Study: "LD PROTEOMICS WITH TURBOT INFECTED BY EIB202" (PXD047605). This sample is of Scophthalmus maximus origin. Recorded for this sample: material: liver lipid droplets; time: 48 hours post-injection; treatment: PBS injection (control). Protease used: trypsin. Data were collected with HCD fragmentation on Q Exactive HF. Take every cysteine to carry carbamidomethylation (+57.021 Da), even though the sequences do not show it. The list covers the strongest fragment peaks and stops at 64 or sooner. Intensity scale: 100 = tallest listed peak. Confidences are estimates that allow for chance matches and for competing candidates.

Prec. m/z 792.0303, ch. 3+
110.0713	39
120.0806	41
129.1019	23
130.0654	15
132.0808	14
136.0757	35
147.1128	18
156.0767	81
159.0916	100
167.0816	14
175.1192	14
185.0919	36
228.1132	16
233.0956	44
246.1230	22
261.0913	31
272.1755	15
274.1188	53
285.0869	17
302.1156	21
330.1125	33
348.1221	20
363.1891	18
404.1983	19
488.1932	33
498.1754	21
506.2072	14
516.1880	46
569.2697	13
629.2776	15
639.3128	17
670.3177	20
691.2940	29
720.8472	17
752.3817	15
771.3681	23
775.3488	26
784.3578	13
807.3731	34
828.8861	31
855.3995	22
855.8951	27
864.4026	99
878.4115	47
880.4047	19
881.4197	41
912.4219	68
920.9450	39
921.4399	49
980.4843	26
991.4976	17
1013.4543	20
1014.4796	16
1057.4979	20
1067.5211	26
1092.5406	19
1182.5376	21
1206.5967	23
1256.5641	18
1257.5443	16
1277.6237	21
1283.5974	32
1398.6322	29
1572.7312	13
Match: EMSWIADTYANTIAHTDINAH 0.99
Modified residues: none
Elemental formula: C103H152N28O35S
Error: -0.2 ppm
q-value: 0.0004
Observed mass: 2373.069 Da
Order not fixed by the main ion series: E1-M2, D17-A20
Peaks accounted for: immonium H = 110.0713; immonium Y = 136.0757; y1 = 156.0767; immonium W = 159.0916; a2 = 233.0956; internal-SW-CO = 246.1230; b2 = 261.0913; internal-SW = 274.1188; b3-H2O = 330.1125; b3 = 348.1221; b4-H2O = 516.1880; y5 = 569.2697; b5-H2O = 629.2776; y12^2 = 639.3128; y6 = 670.3177; y13^2 = 720.8472; y14^2 = 771.3681; y7 = 807.3731; y15^2 = 828.8861; y16-H2O^2 = 855.3995; y16-NH3^2 = 855.8951; y16^2 = 864.4026; y8 = 878.4115; y17-NH3^2 = 912.4219; y17^2 = 920.9450; y17^2 M+1 = 921.4399; y9 = 991.4976; y19^2 = 1057.4979; y10 = 1092.5406; y11 = 1206.5967; y12 = 1277.6237